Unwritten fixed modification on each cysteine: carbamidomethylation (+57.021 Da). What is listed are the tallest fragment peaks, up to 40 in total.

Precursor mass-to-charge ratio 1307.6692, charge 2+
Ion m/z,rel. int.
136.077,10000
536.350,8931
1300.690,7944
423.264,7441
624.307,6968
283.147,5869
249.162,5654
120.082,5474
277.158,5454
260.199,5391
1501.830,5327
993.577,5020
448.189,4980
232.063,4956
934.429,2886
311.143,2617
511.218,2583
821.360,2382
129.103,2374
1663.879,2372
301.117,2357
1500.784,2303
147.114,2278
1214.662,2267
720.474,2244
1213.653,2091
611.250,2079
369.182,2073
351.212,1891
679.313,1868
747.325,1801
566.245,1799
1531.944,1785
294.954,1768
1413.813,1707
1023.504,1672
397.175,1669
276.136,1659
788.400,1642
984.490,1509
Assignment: YFQGDLNLYSLSGYGTDAIIYLK, confident
Modifications: none; Calculated monoisotopic mass: 2613.3003 Da; Mass error: +9.0 ppm; Explained intensity: 70%; Bonds covered: 11 of 22; Source protein: [Pyruvate dehydrogenase (acetyl-transferring)] kinase isozyme 4, mitochondrial (PDK4, Q16654); Position in protein: 343-365; Stretches of unproven order: Y1-F2, Q3-D5, L6-L8, Y9-L11, G13-Y14, G15-D17, A18-I19
Ion assignments: 136.077 is imm(Y) | 536.350 is y4 | 1300.690 is y12 | 423.264 is y3 | 283.147 is a2 | 249.162 is internal-LY-28 | 120.082 is imm(F) | 277.158 is internal-LY | 260.199 is y2 | 993.577 is y9 | 448.189 is internal-FQGD | 934.429 is b8-17 | 311.143 is b2 | 821.360 is b7-17 | 129.103 is y1-18 | 1663.879 is y15 | 301.117 is internal-QGD | 147.114 is y1 | 1214.662 is y11 13C | 720.474 is y6 | 1213.653 is y11 | 611.250 is b5 | 276.136 is internal-FQ

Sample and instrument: Organism: Homo sapiens. The proteins had been digested by trypsin. Precursors were fragmented using HCD.